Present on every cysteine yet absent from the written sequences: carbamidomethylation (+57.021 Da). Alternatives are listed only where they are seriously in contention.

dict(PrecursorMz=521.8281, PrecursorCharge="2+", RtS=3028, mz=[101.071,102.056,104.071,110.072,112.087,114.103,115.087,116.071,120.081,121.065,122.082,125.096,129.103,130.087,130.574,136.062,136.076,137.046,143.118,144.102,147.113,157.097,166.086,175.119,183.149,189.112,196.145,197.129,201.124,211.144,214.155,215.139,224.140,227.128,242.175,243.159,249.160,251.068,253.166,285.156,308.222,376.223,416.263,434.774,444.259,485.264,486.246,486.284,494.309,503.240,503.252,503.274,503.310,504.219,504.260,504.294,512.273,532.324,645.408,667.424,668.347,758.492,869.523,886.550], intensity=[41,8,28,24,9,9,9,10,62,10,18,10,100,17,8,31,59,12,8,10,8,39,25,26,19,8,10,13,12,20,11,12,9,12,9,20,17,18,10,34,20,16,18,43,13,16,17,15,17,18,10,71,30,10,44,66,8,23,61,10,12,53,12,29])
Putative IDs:
1. GVQILRPLF, probability 99%
PTMs: none
Elemental formula: C50H83N13O11
Calculated mass: 1041.6335 Da
Precursor error: +7.8 ppm
Intensity explained: 36%
Neutral mass: 1041.642 Da
Interpreted peaks: 129.103 (a2) | 120.081 (imm(F)) | 645.408 (y5) | 758.492 (y6) | 101.071 (imm(Q)) | 157.097 (b2) | 285.156 (b3) | 886.550 (y7) | 166.086 (y1) | 532.324 (y4) | 376.223 (y3) | 869.523 (y7-NH3) | 667.424 (b6) | 112.087 (imm(R-NH3))

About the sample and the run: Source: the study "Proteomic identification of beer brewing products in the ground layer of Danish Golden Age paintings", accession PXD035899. Canvas samples extracted in GuHCl/TCEP/CAA/Tris at 80°C, LysC then trypsin digestion, C18 stage-tip cleanup; nanoLC C18 77 min gradient, DDA on Q Exactive HF (pilot top12, main top10) or Q Exactive HF-X. Sample details: material: painting ground layer (canvas). The sample was digested using trypsin. Spectra were recorded on Q Exactive HF using HCD fragmentation.